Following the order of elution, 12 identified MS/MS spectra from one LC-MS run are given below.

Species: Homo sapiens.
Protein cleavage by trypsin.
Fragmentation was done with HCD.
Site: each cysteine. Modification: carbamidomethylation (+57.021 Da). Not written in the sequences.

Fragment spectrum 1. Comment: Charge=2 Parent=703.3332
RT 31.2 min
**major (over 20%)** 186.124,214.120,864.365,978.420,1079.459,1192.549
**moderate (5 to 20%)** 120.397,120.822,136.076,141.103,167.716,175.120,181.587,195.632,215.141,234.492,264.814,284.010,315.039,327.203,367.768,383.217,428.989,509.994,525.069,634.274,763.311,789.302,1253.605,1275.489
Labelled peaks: 175.120 is y1; 186.124 is a2; 214.120 is b2; 215.141 is int. LT; 327.203 is b3; 634.274 is y5; 763.311 is y6; 864.365 is y7; 978.420 is y8; 1079.459 is y9; 1192.549 is y10
Peptide: NVLTNTQ[Deamidated]SENER 0.95

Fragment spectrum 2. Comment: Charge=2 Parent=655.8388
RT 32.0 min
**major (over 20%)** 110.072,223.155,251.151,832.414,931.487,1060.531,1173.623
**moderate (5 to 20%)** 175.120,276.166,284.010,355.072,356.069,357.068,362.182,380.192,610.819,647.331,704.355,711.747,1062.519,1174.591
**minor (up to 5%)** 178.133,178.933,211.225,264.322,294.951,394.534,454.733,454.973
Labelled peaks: 110.072 is imm. H; 175.120 is y1; 223.155 is a2; 251.151 is b2; 276.166 is y2; 362.182 is b3-H2O; 380.192 is b3; 647.331 is prec-NH3(2+); 704.355 is y6; 832.414 is y7; 931.487 is y8; 1060.531 is y9; 1173.623 is y10
Peptide: HIEVQVAQ[Deamidated]ETR 0.85; else HIEVQ[Deamidated]VAQETR 0.15

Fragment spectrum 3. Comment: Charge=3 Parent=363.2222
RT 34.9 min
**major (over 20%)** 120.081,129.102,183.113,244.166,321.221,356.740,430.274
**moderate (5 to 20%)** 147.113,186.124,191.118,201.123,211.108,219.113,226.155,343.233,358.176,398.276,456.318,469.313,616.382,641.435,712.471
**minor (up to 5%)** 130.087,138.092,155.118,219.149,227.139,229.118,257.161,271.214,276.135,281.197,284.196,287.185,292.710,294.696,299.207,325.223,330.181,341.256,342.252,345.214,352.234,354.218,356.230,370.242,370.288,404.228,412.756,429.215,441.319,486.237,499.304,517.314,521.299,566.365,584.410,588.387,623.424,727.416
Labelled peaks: 120.081 is imm. F; 129.102 is y1-H2O; 130.087 is y1-NH3; 147.113 is y1; 186.124 is int. GK; 191.118 is int. FA-CO; 201.123 is a2; 211.108 is b2-H2O; 219.113 is int. FA; 226.155 is y2-H2O; 227.139 is y2-NH3; 229.118 is b2; 244.166 is y2; 257.161 is int. AGK; 276.135 is int. FAG; 284.196 is y5-NH3(2+); 287.185 is y8(3+); 292.710 is y5(2+); 299.207 is int. GKI; 321.221 is y6(2+); 325.223 is y3-H2O; 341.256 is int. KIV; 343.233 is y3; 356.740 is y7(2+); 358.176 is b3-H2O; 370.242 is int. AGKI; 398.276 is int. GKIV; 404.228 is int. FAGK; 429.215 is b4-H2O; 430.274 is y8(2+); 456.318 is y4; 486.237 is b5-H2O; 584.410 is y5; 641.435 is y6; 712.471 is y7; 727.416 is b7-H2O
Peptide: EVFAGKIVPK 0.99

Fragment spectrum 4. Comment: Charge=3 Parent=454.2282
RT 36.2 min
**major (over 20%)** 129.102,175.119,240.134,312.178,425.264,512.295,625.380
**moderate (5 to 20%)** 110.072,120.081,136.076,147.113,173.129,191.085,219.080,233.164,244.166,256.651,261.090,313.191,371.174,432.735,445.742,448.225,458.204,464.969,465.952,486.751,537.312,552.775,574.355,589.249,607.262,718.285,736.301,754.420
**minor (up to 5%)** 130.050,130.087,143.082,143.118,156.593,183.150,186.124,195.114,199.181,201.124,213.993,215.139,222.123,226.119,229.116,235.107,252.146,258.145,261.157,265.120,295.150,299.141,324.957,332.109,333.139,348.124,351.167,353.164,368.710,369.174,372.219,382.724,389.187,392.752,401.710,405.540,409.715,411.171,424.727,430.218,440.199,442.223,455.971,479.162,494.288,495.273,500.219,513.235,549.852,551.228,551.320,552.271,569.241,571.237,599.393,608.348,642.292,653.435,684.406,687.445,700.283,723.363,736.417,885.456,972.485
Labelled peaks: 110.072 is imm. H; 156.593 is y2(2+); 173.129 is int. IS-CO; 175.119 is y1; 191.085 is int. MS-CO; 201.124 is int. IS; 219.080 is int. MS; 240.134 is b2-H2O; 256.651 is y4(2+); 258.145 is b2; 261.090 is int. ME; 295.150 is y2-NH3; 312.178 is y2; 313.191 is y5(2+); 348.124 is int. SME; 368.710 is y6-H2O(2+); 371.174 is b3-H2O; 389.187 is b3; 425.264 is y3; 448.225 is prec-H2O(3+); 458.204 is b4-H2O; 479.162 is int. MSME; 486.751 is y8(2+); 494.288 is y4-H2O; 495.273 is y4-NH3; 512.295 is y4; 552.271 is y9(2+); 589.249 is b5-H2O; 607.262 is b5; 608.348 is y5-NH3; 625.380 is y5; 718.285 is b6-H2O; 736.301 is b6; 736.417 is y6-H2O; 754.420 is y6; 885.456 is y7; 972.485 is y8
Peptide: EKMSMEISIHR 0.99

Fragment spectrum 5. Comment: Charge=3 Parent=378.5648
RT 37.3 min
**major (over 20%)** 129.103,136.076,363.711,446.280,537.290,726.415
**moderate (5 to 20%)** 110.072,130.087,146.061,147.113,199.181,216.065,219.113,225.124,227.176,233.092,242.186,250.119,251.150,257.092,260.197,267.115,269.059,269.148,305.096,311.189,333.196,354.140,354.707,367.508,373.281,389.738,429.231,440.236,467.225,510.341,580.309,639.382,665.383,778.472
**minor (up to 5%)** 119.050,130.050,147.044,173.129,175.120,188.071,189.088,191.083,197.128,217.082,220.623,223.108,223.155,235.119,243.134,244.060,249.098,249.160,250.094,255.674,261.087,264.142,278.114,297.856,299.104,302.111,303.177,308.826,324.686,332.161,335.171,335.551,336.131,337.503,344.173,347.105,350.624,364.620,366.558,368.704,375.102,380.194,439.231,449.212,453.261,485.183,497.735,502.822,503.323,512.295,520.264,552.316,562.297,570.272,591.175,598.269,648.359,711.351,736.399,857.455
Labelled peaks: 110.072 is imm. H; 130.050 is b1; 175.120 is y1; 220.623 is y3(2+); 225.124 is b2-H2O; 243.134 is b2; 269.148 is y4(2+); 297.856 is y7(3+); 303.177 is y2; 324.686 is y5-NH3(2+); 333.196 is y5(2+); 335.551 is y8(3+); 389.738 is y6(2+); 440.236 is y3; 446.280 is y7(2+); 502.822 is y8(2+); 503.323 is y8(2+) iso1; 520.264 is y4-NH3; 537.290 is y4; 648.359 is y5-NH3; 665.383 is y5; 778.472 is y6
Peptide: [Acetyl]-SLLLKPHQR 0.99
Apparently also in the isolation window: NYMSEHLLK [z=3] - 147.113 is y1; 260.197 is y2; 278.114 is b2; 373.281 is y3; 510.341 is y4; 639.382 is y5; 726.415 is y6; 857.455 is y7

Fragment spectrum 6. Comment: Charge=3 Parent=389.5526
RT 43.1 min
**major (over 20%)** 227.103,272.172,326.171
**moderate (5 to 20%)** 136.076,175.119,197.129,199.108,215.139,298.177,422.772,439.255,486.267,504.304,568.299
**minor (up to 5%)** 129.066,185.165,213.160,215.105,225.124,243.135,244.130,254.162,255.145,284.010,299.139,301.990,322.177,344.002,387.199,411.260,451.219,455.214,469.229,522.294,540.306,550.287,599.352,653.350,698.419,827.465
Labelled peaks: 175.119 is y1; 185.165 is int. VL-CO; 199.108 is int. PE-CO; 213.160 is int. VL; 215.105 is int. VD; 215.139 is a2; 225.124 is b2-H2O; 227.103 is int. PE; 243.135 is b2; 254.162 is y2-H2O; 255.145 is y2-NH3; 272.172 is y2; 322.177 is b3-H2O; 326.171 is int. PEV; 387.199 is y3; 439.255 is int. IPEV; 451.219 is b4-H2O; 469.229 is b4; 486.267 is y4; 540.306 is a5; 550.287 is b5-H2O; 568.299 is b5; 599.352 is y5; 653.350 is int. PEVLVD; 698.419 is y6; 827.465 is y7
Peptide: EIPEVLVDPR 0.99

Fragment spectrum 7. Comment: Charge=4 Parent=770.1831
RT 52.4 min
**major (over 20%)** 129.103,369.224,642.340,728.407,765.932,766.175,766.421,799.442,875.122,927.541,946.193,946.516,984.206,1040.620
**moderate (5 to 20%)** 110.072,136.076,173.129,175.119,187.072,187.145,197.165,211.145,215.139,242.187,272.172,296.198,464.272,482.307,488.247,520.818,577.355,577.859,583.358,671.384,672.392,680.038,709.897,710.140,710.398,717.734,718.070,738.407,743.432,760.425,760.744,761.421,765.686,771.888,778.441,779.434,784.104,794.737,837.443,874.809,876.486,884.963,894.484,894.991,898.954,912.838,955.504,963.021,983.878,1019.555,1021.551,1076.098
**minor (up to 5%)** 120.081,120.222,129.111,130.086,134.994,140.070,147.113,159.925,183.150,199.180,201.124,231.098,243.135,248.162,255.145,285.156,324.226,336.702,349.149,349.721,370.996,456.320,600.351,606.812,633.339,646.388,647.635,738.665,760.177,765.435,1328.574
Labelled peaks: 110.072 is imm. H; 120.081 is imm. F; 136.076 is imm. Y; 175.119 is y1; 187.145 is int. IT-CO; 215.139 is int. IT; 242.187 is b2; 255.145 is y2-NH3; 272.172 is y2; 456.320 is b4; 464.272 is y9(2+); 520.818 is y10(2+); 577.355 is y11(2+); 577.859 is y11(2+) iso1; 600.351 is y5; 642.340 is b15(3+); 671.384 is y6; 680.038 is b16(3+); 710.398 is y13(2+); 717.734 is b17(3+); 718.070 is b17(3+) iso1; 728.407 is y7; 760.425 is b18(3+); 765.686 is prec-H2O(4+); 765.932 is prec-NH3(4+); 784.104 is b19(3+); 799.442 is y8; 874.809 is y22(3+); 894.484 is b14(2+); 927.541 is y9; 946.193 is y24(3+); 963.021 is b15(2+); 983.878 is y25(3+); 984.206 is y25(3+) iso1; 1019.555 is b16(2+); 1040.620 is y10; 1076.098 is b17(2+)
Peptide: KITLLKYFRNYMSEHLLKAGANITPR 0.99

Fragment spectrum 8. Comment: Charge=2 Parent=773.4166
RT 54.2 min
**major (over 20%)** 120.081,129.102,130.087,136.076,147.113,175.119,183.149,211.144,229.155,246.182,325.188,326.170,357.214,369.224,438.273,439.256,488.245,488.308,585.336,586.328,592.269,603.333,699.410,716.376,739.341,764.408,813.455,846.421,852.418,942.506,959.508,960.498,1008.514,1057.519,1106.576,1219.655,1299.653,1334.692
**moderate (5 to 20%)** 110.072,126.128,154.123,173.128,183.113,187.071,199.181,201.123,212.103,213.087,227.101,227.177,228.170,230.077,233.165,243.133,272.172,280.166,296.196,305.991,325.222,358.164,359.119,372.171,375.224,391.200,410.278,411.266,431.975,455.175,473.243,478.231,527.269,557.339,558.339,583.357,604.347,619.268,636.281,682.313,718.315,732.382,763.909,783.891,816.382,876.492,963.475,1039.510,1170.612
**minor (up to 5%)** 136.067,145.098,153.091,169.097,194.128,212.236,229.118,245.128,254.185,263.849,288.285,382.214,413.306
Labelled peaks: 120.081 is imm. F; 129.102 is y1-H2O; 130.087 is y1-NH3; 147.113 is y1; 228.170 is y2-H2O; 229.155 is y2-NH3; 246.182 is y2; 357.214 is y3-H2O; 358.164 is int. EDL; 359.119 is int. NED; 375.224 is y3; 488.308 is y4; 603.333 is y5; 732.382 is y6; 764.408 is prec-H2O(2+); 846.421 is y7; 959.508 is y8; 1106.576 is y9; 1219.655 is y10
Peptide: [Acetyl]-LGNLFLNEDLEVK 0.90

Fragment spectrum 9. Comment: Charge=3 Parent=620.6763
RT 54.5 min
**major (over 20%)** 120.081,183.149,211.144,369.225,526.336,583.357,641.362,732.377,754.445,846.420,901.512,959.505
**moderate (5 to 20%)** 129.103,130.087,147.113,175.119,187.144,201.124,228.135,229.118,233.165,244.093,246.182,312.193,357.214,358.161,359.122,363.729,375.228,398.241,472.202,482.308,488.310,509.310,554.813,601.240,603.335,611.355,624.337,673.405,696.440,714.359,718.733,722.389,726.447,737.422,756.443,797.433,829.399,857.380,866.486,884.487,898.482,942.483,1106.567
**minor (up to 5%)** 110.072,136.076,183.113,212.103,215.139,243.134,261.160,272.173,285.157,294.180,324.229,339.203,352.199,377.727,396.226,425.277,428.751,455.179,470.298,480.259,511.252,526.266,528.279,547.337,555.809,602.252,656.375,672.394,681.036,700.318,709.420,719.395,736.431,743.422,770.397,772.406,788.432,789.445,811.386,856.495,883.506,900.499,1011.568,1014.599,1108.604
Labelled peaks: 120.081 is imm. F; 129.103 is y1-H2O; 130.087 is y1-NH3; 147.113 is y1; 201.124 is a2; 215.139 is int. LE-CO; 228.135 is int. NL; 229.118 is b2; 233.165 is int. LF-CO; 243.134 is int. LE; 244.093 is int. NE; 246.182 is y2; 261.160 is int. LF; 285.157 is int. LGN; 339.203 is b3-H2O; 357.214 is b3; 358.161 is int. EDL; 359.122 is int. NED; 375.228 is y3; 377.727 is b7(2+); 398.241 is int. LGNL; 470.298 is b4; 472.202 is int. LNED; 480.259 is y8(2+); 488.310 is y4; 509.310 is b5-H2O; 603.335 is y5; 624.337 is b6-NH3; 641.362 is b6; 726.447 is a7; 732.377 is y6; 736.431 is b7-H2O; 737.422 is b7-NH3; 754.445 is b7; 829.399 is y7-NH3; 846.420 is y7; 883.506 is b8-H2O; 884.487 is b8-NH3; 901.512 is b8; 942.483 is y8-NH3; 959.505 is y8; 1014.599 is b9; 1106.567 is y9
Peptide: DLKLGNLFLNEDLEVK 0.99

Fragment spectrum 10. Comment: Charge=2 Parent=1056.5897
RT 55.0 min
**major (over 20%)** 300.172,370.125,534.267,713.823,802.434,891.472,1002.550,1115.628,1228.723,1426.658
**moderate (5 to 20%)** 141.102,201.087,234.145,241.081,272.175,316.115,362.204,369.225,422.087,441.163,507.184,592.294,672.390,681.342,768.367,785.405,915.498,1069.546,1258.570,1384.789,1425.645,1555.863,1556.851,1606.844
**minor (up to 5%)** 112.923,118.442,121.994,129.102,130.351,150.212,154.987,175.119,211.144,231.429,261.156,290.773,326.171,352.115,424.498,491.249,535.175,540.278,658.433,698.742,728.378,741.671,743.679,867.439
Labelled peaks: 129.102 is y1-H2O; 211.144 is int. IP; 261.156 is y2; 272.175 is a2; 300.172 is b2; 362.204 is y3; 491.249 is y4; 592.294 is y5; 728.378 is b7; 768.367 is b8-NH3; 785.405 is b8; 802.434 is y7; 867.439 is b9-NH3; 915.498 is y8; 1002.550 is y9; 1115.628 is y10; 1228.723 is y11; 1384.789 is y13; 1555.863 is y15
Peptide: LWVGTGNGVIISIPLTETNK 0.99

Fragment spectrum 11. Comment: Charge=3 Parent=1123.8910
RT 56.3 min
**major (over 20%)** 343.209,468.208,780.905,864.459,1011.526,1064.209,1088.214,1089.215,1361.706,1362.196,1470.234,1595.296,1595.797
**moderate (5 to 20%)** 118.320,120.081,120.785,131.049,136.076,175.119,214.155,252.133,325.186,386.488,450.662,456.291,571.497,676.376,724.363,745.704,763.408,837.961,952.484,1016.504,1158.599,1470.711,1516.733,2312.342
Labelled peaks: 120.081 is imm. F; 136.076 is imm. Y; 175.119 is y1; 343.209 is y3; 456.291 is y4; 676.376 is y6; 763.408 is y7; 864.459 is y8; 1011.526 is y9; 1158.599 is y10; 1361.706 is y24(2+); 1362.196 is y24(2+) iso1; 1516.733 is y13
Peptide: [Carbamyl]-M[Oxidation]LQTDPTARPTINELLNDEFFTSGYIPAR 0.90

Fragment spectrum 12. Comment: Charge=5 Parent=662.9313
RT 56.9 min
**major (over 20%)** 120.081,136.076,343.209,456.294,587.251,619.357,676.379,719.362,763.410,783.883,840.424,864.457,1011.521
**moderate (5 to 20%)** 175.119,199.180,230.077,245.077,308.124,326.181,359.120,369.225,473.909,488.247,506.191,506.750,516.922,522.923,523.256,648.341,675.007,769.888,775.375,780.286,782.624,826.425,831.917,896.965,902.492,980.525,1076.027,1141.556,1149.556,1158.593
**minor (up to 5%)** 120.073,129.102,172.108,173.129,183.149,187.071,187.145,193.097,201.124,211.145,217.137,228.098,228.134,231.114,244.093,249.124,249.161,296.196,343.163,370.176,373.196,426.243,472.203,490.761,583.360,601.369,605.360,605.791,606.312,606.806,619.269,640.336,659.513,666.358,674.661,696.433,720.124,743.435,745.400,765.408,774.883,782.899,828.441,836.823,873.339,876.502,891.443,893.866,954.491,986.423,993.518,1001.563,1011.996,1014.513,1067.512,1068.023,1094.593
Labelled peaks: 120.081 is imm. F; 136.076 is imm. Y; 172.108 is y3(2+); 175.119 is y1; 183.149 is int. IP-CO; 211.145 is int. IP; 217.137 is a2; 228.134 is int. IN; 230.077 is int. ND; 231.114 is int. FT-H2O; 244.093 is int. NE; 245.077 is int. DE; 249.124 is int. FT; 308.124 is int. SGY; 326.181 is y3-NH3; 343.163 is int. LND; 343.209 is y3; 359.120 is int. NDE; 426.243 is int. PTAR; 456.294 is y4; 472.203 is int. LNDE; 506.191 is int. NDEF; 606.806 is b11(2+); 619.357 is y5; 676.379 is y6; 745.400 is y7-H2O; 763.410 is y7; 864.457 is y8; 993.518 is y9-H2O; 1011.521 is y9; 1014.513 is b9; 1068.023 is b19-H2O(2+); 1158.593 is y10
Peptide: MLQTDPTARPTINELLNDEFFTSGYIPAR 0.90